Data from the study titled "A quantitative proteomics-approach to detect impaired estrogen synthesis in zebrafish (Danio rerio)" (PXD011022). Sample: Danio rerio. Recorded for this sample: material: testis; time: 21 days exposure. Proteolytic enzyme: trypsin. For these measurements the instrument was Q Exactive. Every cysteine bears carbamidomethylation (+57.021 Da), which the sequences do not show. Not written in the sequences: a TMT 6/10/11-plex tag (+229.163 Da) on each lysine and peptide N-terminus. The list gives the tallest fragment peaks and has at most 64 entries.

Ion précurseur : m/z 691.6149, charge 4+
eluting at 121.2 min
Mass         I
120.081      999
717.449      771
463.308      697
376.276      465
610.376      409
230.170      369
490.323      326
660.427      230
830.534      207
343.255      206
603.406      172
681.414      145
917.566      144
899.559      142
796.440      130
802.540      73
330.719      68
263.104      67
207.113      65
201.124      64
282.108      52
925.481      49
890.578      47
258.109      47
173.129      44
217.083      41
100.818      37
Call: LFIGGLSFDTTEQSLEDAFSK
Certainty: 99%
Mods: only the fixed ones
Theoretical neutral mass: 2762.4420 Da
Precursor error: -4.2 ppm
Source protein: Cold-inducible RNA-binding protein A (cirbpa, Q566W6)
Marked peaks:
| m/z | ion |
|---|---|
| 120.081 | imm(F) |
| 173.129 | internal-LS-CO |
| 201.124 | internal-LS |
| 217.083 | internal-DT |
| 230.170 | whole tag |
| 258.109 | internal-EQ |
| 263.104 | internal-FD |
| 343.255 | b(1) |
| 376.276 | y(1) |
| 463.308 | y(2) |
| 490.323 | b(2) |
| 603.406 | b(3) |
| 610.376 | y(3) |
| 660.427 | b(4) |
| 681.414 | y(4) |
| 717.449 | b(5) |
| 796.440 | y(5) |
| 802.540 | a(6) |
| 830.534 | b(6) |
| 899.559 | b(7)-H2O |
| 917.566 | b(7) |
| 925.481 | y(6) |